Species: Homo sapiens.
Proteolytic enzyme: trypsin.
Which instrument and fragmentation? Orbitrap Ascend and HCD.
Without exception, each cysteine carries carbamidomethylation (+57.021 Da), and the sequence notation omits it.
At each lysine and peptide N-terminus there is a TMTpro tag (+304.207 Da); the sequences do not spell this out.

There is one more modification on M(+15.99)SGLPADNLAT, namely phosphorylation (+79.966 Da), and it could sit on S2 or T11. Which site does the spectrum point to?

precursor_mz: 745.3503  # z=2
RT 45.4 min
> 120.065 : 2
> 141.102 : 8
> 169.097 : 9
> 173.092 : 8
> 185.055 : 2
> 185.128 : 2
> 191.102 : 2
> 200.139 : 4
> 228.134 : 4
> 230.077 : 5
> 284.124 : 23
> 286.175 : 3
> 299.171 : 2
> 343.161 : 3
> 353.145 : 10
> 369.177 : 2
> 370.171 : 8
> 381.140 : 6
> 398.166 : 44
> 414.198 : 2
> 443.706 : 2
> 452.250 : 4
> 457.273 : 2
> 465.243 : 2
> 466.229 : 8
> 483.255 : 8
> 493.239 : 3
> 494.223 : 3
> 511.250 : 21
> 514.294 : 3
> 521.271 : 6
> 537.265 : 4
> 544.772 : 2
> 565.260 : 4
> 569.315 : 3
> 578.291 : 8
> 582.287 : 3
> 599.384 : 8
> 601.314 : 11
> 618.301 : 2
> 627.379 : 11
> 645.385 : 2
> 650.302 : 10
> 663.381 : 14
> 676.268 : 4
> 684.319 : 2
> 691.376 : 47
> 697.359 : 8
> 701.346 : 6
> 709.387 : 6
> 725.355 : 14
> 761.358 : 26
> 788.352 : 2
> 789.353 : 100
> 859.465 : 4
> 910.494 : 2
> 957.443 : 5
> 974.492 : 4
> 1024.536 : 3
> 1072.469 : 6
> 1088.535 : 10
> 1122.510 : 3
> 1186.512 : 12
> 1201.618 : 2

The site turns out to be S2: M(+15.99)S(+79.97)GLPADNLAT. b4 at 789.353, b7 at 1072.469 and b8 at 1186.512 can be explained by S2 but not by T11.

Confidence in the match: 99%
Ions assigned:
120.065	y1
191.102	y2
701.346	y7
452.250	b1
676.268	b3
789.353	b4
957.443	b6
1072.469	b7
1186.512	b8
173.092	y2-H2O
286.175	y3-H2O
684.319	y7-NH3
521.271	b2-H3PO4
578.291	b3-H3PO4
691.376	b4-H3PO4
725.355	b4-CH4SO
859.465	b6-H3PO4
974.492	b7-H3PO4
1088.535	b8-H3PO4
1122.510	b8-CH4SO
1201.618	b9-H3PO4
761.358	a4
141.102	int(PA-CO)
169.097	int(PA)
185.128	int(LA)
200.139	int(NL-CO)
228.134	int(NL)
230.077	int(DN)
284.124	int(PAD)
299.171	int(NLA)
343.161	int(DNL)
398.166	int(PADN)
414.198	int(ADNL)
511.250	int(PADNL)
582.287	int(PADNLA)